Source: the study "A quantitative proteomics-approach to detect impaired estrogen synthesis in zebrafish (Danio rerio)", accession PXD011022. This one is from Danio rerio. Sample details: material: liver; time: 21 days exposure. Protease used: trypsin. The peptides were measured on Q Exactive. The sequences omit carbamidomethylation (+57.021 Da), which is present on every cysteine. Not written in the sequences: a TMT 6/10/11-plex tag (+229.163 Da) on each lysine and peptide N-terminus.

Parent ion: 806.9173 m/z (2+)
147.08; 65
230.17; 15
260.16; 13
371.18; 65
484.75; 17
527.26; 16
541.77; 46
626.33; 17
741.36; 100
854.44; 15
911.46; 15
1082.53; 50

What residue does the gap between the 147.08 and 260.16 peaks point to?
The distance between the peaks is 113.08, which fits the residue mass of leucine or isoleucine (L/I), 113.08.

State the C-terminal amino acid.
Glutamine, Q.

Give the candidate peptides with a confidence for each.
HCVDLGGNLASIQ
Confidence: 99%

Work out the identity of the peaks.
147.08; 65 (y1)
230.17; 15 (whole tag)
260.16; 13 (y2)
371.18; 65 (?)
484.75; 17 (b7^2)
527.26; 16 (b2)
541.77; 46 (b8^2)
626.33; 17 (b3)
741.36; 100 (b4)
854.44; 15 (b5)
911.46; 15 (b6)
1082.53; 50 (b8)